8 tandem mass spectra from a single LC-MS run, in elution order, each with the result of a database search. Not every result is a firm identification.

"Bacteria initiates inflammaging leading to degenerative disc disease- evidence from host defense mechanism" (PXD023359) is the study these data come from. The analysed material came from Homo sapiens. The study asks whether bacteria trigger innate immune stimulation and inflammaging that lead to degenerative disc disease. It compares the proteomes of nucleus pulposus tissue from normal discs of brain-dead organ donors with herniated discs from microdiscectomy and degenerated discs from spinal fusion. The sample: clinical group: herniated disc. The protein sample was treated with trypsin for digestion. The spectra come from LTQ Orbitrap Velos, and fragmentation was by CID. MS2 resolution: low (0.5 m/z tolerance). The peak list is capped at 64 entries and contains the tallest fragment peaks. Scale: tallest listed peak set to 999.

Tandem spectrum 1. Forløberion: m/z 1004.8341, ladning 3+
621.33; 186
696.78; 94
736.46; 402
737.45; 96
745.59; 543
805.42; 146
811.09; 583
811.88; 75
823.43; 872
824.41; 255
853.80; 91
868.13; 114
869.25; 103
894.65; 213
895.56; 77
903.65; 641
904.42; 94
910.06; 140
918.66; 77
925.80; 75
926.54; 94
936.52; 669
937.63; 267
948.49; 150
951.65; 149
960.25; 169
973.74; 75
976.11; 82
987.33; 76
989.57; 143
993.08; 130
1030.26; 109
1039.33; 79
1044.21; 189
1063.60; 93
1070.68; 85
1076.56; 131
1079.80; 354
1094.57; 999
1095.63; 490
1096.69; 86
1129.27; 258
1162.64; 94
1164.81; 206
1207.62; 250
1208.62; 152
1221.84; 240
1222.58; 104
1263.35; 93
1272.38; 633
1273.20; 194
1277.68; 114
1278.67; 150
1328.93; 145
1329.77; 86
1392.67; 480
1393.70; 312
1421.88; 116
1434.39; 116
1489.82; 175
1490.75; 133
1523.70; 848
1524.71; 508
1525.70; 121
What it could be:
#1 VADALTNAVAHVDDMPNALSALSDLH[Oxidation]AHK (toss-up)
#2 VADALTNAVAHVDDMPNALSALSDLHAH[Oxidation]K (long shot)
Positional isomers that this scan does not fully resolve.
Explained peaks, taking the likeliest candidate:
621.33; 186 "y5"
696.78; 94 "?"
736.46; 402 "y6"
737.45; 96 "y6 M+1"
745.59; 543 "y14^2+"
805.42; 146 "y7-18"
811.09; 583 "y15^2+ or b16^2+"
811.88; 75 "?"
823.43; 872 "y7"
824.41; 255 "y7 M+1"
853.80; 91 "?"
868.13; 114 "b17^2+"
869.25; 103 "?"
894.65; 213 "b18-18^2+"
895.56; 77 "?"
903.65; 641 "b18^2+"
904.42; 94 "?"
910.06; 140 "?"
918.66; 77 "?"
925.80; 75 "y17^2+"
926.54; 94 "b10"
936.52; 669 "y8"
937.63; 267 "y8 M+1"
948.49; 150 "y27^3+"
951.65; 149 "?"
960.25; 169 "b19^2+"
973.74; 75 "?"
976.11; 82 "?"
987.33; 76 "?"
989.57; 143 "y9-18"
993.08; 130 "?"
1030.26; 109 "?"
1039.33; 79 "b21^2+"
1044.21; 189 "y19^2+"
1063.60; 93 "b11"
1070.68; 85 "y20-18^2+"
1076.56; 131 "y10-18"
1079.80; 354 "y20^2+"
1094.57; 999 "y10"
1095.63; 490 "?"
1096.69; 86 "?"
1129.27; 258 "y21^2+"
1162.64; 94 "b12"
1164.81; 206 "y22^2+"
1207.62; 250 "y11"
1208.62; 152 "y11 M+1"
1221.84; 240 "y23^2+"
1222.58; 104 "?"
1263.35; 93 "?"
1272.38; 633 "y24^2+"
1273.20; 194 "?"
1277.68; 114 "b13"
1278.67; 150 "y12"
1328.93; 145 "y25^2+"
1329.77; 86 "?"
1392.67; 480 "y13 or b14"
1393.70; 312 "?"
1421.88; 116 "y27^2+"
1434.39; 116 "?"
1489.82; 175 "y14"
1490.75; 133 "y14 M+1"
1523.70; 848 "b15"
1524.71; 508 "b15 M+1"
1525.70; 121 "?"

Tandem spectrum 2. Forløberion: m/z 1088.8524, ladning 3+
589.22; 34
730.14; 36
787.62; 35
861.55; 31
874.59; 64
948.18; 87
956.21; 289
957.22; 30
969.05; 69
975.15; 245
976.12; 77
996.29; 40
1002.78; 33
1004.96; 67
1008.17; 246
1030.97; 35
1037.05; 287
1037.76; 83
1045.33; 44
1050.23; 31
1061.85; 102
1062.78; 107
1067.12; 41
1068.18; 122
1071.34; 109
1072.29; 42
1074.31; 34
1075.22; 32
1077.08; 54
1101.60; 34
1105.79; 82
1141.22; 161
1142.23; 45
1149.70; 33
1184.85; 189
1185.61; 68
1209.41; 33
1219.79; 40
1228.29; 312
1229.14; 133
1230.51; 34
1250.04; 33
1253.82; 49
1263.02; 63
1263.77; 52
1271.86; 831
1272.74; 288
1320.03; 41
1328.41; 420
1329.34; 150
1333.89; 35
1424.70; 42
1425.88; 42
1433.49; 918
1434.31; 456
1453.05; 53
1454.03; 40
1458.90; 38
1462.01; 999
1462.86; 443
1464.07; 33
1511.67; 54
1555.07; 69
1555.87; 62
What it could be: not identified

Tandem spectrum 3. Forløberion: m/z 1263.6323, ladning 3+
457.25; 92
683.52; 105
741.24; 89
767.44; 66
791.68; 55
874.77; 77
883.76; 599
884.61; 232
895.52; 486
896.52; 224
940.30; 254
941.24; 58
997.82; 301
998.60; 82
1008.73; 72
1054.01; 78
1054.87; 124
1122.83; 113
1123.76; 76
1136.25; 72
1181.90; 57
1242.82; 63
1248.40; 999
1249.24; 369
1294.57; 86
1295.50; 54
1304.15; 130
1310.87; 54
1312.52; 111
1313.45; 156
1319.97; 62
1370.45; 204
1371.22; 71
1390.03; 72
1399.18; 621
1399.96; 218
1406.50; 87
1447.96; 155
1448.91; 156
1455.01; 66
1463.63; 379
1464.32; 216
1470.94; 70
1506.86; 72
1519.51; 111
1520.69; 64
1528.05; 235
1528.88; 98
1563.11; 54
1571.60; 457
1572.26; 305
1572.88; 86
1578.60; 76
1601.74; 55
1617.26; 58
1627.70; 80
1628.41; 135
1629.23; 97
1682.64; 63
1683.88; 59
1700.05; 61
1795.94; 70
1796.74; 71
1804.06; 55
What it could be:
#1 VE[Methyl]YELSEEGDEPQYLDLPSTATSVNIPDLLPGRK (toss-up)
#2 VEYE[Methyl]LSEEGDEPQYLDLPSTATSVNIPDLLPGRK (toss-up)
Positional isomers that this scan does not fully resolve.
Explained peaks, taking the likeliest candidate:
457.25; 92 "y4"
683.52; 105 "y6"
741.24; 89 "y14^2+"
767.44; 66 "?"
791.68; 55 "y15^2+"
874.77; 77 "?"
883.76; 599 "y17^2+"
884.61; 232 "?"
895.52; 486 "y8"
896.52; 224 "y8 M+1"
940.30; 254 "y18^2+"
941.24; 58 "?"
997.82; 301 "y19^2+"
998.60; 82 "?"
1008.73; 72 "y9"
1054.01; 78 "y20^2+"
1054.87; 124 "?"
1122.83; 113 "y10 or y31-18^3+"
1123.76; 76 "?"
1136.25; 72 "?"
1181.90; 57 "?"
1242.82; 63 "?"
1248.40; 999 "y23^2+"
1249.24; 369 "?"
1294.57; 86 "b11"
1295.50; 54 "b11 M+1"
1304.15; 130 "y24-17^2+ or y24-18^2+"
1310.87; 54 "?"
1312.52; 111 "y24^2+"
1313.45; 156 "?"
1319.97; 62 "?"
1370.45; 204 "y25^2+"
1371.22; 71 "?"
1390.03; 72 "?"
1399.18; 621 "y26^2+"
1399.96; 218 "?"
1406.50; 87 "?"
1447.96; 155 "b26^2+"
1448.91; 156 "?"
1455.01; 66 "?"
1463.63; 379 "y27^2+"
1464.32; 216 "?"
1470.94; 70 "?"
1506.86; 72 "?"
1519.51; 111 "b13"
1520.69; 64 "b13 M+1"
1528.05; 235 "y28^2+"
1528.88; 98 "?"
1563.11; 54 "?"
1571.60; 457 "y29^2+"
1572.26; 305 "?"
1572.88; 86 "?"
1578.60; 76 "?"
1601.74; 55 "?"
1617.26; 58 "?"
1627.70; 80 "y30^2+"
1628.41; 135 "?"
1629.23; 97 "?"
1682.64; 63 "b14"
1683.88; 59 "?"
1700.05; 61 "?"
1795.94; 70 "b15"
1796.74; 71 "b15 M+1"
1804.06; 55 "?"

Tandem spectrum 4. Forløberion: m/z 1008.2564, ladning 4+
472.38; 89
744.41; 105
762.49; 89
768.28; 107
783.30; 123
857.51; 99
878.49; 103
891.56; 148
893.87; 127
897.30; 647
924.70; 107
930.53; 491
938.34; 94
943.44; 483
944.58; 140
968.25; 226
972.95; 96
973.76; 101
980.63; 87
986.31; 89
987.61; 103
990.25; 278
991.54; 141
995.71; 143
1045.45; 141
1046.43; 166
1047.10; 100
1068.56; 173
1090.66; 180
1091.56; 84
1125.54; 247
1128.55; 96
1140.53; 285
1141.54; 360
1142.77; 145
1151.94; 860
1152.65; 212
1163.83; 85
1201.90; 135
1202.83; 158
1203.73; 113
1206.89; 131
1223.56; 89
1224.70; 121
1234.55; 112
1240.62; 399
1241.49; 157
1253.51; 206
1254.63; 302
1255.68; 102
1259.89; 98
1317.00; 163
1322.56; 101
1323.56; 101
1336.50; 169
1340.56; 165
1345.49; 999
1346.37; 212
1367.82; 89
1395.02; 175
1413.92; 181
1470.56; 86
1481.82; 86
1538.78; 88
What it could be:
#1 FYTEDGNWDLVGNN[Deamidated]TPIFFIRDPILFPSFIHSQK at M+1 (toss-up)
#2 FYTEDGNWDLVGN[Deamidated]NTPIFFIRDPILFPSFIHSQK at M+1 (long shot)
#3 FYTEDGNWDLVGN[Deamidated]N[Deamidated]TPIFFIRDPILFPSFIHSQK (long shot)
The 1 Da shift has two readings: isotope or deamidation.
Explained peaks, taking the likeliest candidate:
472.38; 89 "y8^2+"
744.41; 105 "?"
762.49; 89 "?"
768.28; 107 "y19^3+"
783.30; 123 "?"
857.51; 99 "?"
878.49; 103 "y22^3+"
891.56; 148 "?"
893.87; 127 "?"
897.30; 647 "y23^3+"
924.70; 107 "?"
930.53; 491 "y24^3+"
938.34; 94 "?"
943.44; 483 "y8"
944.58; 140 "y8 M+1"
968.25; 226 "?"
972.95; 96 "?"
973.76; 101 "?"
980.63; 87 "?"
986.31; 89 "?"
987.61; 103 "?"
990.25; 278 "?"
991.54; 141 "?"
995.71; 143 "?"
1045.45; 141 "?"
1046.43; 166 "?"
1047.10; 100 "?"
1068.56; 173 "y27^3+"
1090.66; 180 "y9"
1091.56; 84 "y9 M+1"
1125.54; 247 "y29^3+"
1128.55; 96 "b9"
1140.53; 285 "?"
1141.54; 360 "?"
1142.77; 145 "?"
1151.94; 860 "y19^2+"
1152.65; 212 "?"
1163.83; 85 "?"
1201.90; 135 "?"
1202.83; 158 "?"
1203.73; 113 "?"
1206.89; 131 "y31^3+"
1223.56; 89 "b10-18 or b31^3+"
1224.70; 121 "?"
1234.55; 112 "?"
1240.62; 399 "y32^3+"
1241.49; 157 "?"
1253.51; 206 "?"
1254.63; 302 "?"
1255.68; 102 "?"
1259.89; 98 "y21^2+"
1317.00; 163 "y22^2+ or y11"
1322.56; 101 "b11-18"
1323.56; 101 "b11-17"
1336.50; 169 "?"
1340.56; 165 "b11"
1345.49; 999 "y23^2+"
1346.37; 212 "?"
1367.82; 89 "?"
1395.02; 175 "y24^2+"
1413.92; 181 "y12 or b24^2+"
1470.56; 86 "b25^2+"
1481.82; 86 "?"
1538.78; 88 "?"

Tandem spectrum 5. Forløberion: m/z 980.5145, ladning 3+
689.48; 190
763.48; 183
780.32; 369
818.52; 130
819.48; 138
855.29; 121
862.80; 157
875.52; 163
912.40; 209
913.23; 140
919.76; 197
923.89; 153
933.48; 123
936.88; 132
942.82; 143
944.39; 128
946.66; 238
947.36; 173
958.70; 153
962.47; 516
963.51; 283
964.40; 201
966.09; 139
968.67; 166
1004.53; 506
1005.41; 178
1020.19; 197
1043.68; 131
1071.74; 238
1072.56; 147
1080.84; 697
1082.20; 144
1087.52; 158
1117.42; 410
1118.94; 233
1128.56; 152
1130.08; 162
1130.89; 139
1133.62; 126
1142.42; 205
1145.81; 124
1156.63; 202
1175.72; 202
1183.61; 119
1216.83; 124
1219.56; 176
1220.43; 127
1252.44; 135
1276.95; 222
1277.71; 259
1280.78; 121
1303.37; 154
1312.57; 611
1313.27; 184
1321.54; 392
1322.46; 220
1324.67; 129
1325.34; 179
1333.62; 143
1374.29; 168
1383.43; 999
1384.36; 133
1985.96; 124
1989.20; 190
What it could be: not identified

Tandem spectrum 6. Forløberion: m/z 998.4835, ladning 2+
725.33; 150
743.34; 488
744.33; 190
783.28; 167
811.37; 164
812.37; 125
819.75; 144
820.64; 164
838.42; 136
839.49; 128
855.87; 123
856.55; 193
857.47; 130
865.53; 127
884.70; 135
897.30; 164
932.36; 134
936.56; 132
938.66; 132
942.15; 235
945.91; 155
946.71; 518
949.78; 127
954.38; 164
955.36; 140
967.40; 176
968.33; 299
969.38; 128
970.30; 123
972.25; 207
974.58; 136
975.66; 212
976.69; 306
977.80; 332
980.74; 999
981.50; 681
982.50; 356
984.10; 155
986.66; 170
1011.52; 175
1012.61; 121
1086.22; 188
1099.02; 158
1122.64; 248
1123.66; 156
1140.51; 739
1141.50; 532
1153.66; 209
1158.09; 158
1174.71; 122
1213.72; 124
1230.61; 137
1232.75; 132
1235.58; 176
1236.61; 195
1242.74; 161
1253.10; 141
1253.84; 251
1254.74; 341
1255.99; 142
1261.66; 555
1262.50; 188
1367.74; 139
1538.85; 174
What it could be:
#1 LD[Dehydrated]FTGNLIEDIEDGTFSK (long shot)
#2 LDFT[Dehydrated]GNLIEDIEDGTFSK (long shot)
Positional isomers that this scan does not fully resolve.
Explained peaks, taking the likeliest candidate:
725.33; 150 "b7-18"
743.34; 488 "b7"
744.33; 190 "b7 M+1"
783.28; 167 "y7"
811.37; 164 "?"
812.37; 125 "?"
819.75; 144 "?"
820.64; 164 "?"
838.42; 136 "b8-18"
839.49; 128 "?"
855.87; 123 "?"
856.55; 193 "b8"
857.47; 130 "b8 M+1"
865.53; 127 "?"
884.70; 135 "?"
897.30; 164 "?"
932.36; 134 "?"
936.56; 132 "?"
938.66; 132 "?"
942.15; 235 "y17^2+"
945.91; 155 "?"
946.71; 518 "?"
949.78; 127 "?"
954.38; 164 "?"
955.36; 140 "?"
967.40; 176 "?"
968.33; 299 "?"
969.38; 128 "?"
970.30; 123 "?"
972.25; 207 "?"
974.58; 136 "?"
975.66; 212 "?"
976.69; 306 "?"
977.80; 332 "?"
980.74; 999 "?"
981.50; 681 "?"
982.50; 356 "?"
984.10; 155 "?"
986.66; 170 "?"
1011.52; 175 "y9"
1012.61; 121 "y9 M+1"
1086.22; 188 "?"
1099.02; 158 "?"
1122.64; 248 "?"
1123.66; 156 "?"
1140.51; 739 "y10"
1141.50; 532 "y10 M+1"
1153.66; 209 "?"
1158.09; 158 "?"
1174.71; 122 "?"
1213.72; 124 "b11"
1230.61; 137 "?"
1232.75; 132 "?"
1235.58; 176 "y11-18"
1236.61; 195 "y11-17"
1242.74; 161 "?"
1253.10; 141 "?"
1253.84; 251 "?"
1254.74; 341 "?"
1255.99; 142 "?"
1261.66; 555 "?"
1262.50; 188 "?"
1367.74; 139 "?"
1538.85; 174 "?"

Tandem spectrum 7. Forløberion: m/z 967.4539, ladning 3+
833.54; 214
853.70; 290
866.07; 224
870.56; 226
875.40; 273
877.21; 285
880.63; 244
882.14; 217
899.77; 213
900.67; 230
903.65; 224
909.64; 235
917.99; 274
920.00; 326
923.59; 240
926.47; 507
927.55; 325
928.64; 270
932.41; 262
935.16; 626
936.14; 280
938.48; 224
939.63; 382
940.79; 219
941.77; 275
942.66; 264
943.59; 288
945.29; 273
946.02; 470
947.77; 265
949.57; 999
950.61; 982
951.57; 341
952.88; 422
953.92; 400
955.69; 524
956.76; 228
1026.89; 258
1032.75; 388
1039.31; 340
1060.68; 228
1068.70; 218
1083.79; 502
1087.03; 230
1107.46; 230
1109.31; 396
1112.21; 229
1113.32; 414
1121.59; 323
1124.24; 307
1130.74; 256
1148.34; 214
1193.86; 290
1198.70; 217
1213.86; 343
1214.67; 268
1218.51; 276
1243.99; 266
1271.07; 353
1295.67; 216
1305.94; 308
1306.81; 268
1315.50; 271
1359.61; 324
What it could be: no confident match

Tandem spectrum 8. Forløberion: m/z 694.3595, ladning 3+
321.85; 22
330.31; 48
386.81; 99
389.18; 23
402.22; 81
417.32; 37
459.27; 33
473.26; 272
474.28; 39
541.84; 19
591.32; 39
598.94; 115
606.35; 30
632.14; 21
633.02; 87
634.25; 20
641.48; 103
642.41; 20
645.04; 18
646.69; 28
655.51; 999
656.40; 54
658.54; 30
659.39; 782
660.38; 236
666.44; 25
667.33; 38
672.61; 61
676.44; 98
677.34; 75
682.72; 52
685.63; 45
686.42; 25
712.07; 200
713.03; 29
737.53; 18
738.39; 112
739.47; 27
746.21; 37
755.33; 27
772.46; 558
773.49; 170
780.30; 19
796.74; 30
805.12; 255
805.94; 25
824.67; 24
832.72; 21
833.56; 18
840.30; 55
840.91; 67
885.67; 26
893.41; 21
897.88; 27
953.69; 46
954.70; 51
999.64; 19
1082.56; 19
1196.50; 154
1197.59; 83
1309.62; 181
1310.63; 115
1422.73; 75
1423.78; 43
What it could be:
#1 LGVFC[Propionamide]FSQENIIWANLR (very likely)
Explained peaks:
321.85; 22 "?"
330.31; 48 "y5^2+"
386.81; 99 "y6^2+"
389.18; 23 "?"
402.22; 81 "y3"
417.32; 37 "b4"
459.27; 33 "?"
473.26; 272 "y4"
474.28; 39 "y4 M+1"
541.84; 19 "?"
591.32; 39 "b5"
598.94; 115 "b10^2+"
606.35; 30 "?"
632.14; 21 "?"
633.02; 87 "?"
634.25; 20 "?"
641.48; 103 "?"
642.41; 20 "?"
645.04; 18 "?"
646.69; 28 "?"
655.51; 999 "b11^2+"
656.40; 54 "?"
658.54; 30 "?"
659.39; 782 "y5"
660.38; 236 "y5 M+1"
666.44; 25 "?"
667.33; 38 "?"
672.61; 61 "y11^2+"
676.44; 98 "?"
677.34; 75 "?"
682.72; 52 "?"
685.63; 45 "?"
686.42; 25 "?"
712.07; 200 "b12^2+"
713.03; 29 "?"
737.53; 18 "?"
738.39; 112 "b6"
739.47; 27 "b6 M+1"
746.21; 37 "?"
755.33; 27 "y6-17"
772.46; 558 "y6"
773.49; 170 "y6 M+1"
780.30; 19 "?"
796.74; 30 "?"
805.12; 255 "b13^2+"
805.94; 25 "?"
824.67; 24 "?"
832.72; 21 "?"
833.56; 18 "?"
840.30; 55 "?"
840.91; 67 "?"
885.67; 26 "y7"
893.41; 21 "?"
897.88; 27 "?"
953.69; 46 "?"
954.70; 51 "?"
999.64; 19 "y8"
1082.56; 19 "b9"
1196.50; 154 "b10"
1197.59; 83 "b10 M+1"
1309.62; 181 "b11"
1310.63; 115 "b11 M+1"
1422.73; 75 "b12"
1423.78; 43 "b12 M+1"